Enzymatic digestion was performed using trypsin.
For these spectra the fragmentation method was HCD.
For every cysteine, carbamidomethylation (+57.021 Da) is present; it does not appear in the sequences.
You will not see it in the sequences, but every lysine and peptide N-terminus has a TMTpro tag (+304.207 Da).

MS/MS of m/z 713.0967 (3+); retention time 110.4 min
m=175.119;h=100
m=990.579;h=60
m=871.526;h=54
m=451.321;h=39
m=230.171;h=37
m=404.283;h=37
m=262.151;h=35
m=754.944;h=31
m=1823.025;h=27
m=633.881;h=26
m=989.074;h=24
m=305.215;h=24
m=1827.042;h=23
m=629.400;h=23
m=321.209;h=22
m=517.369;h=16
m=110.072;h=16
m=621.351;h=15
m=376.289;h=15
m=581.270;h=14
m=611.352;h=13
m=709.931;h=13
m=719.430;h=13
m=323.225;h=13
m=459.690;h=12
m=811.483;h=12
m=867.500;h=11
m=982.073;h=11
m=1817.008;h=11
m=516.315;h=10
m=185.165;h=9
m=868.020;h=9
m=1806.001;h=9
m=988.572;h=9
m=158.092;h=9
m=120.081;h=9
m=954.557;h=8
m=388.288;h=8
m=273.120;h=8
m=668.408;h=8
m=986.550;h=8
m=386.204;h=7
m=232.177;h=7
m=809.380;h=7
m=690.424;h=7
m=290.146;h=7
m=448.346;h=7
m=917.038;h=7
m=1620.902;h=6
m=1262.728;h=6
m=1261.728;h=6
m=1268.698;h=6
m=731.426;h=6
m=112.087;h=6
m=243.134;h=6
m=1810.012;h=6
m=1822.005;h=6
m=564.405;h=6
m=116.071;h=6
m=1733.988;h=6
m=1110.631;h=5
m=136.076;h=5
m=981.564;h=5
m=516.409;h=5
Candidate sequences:
1) VISDKDLELLLDR: 99%
Theoretical neutral mass: 2136.2651 Da
Precursor mass error: +1.5 ppm
Bonds covered: 11 of 12
Organism: Homo sapiens
Fragment assignments:
- 175.119: y1
- 871.526: y7
- 404.283: b1
- 754.944: b8++
- 633.881: b6++
- 305.215: whole tag
- 629.400: y5
- 517.369: b2
- 376.289: a1
- 709.931: y9++
- 719.430: b4
- 811.483: b9++
- 867.500: y12++
- 982.073: b12++
- 516.315: y4
- 868.020: b10++
- 158.092: y1-NH3
- 273.120: y2-NH3
- 986.550: y8
- 386.204: y3-NH3
- 690.424: b7++
- 290.146: y2
- 1620.902: y11
- 112.087: Imm-R-NH3
- 243.134: int. LE
- 1733.988: y12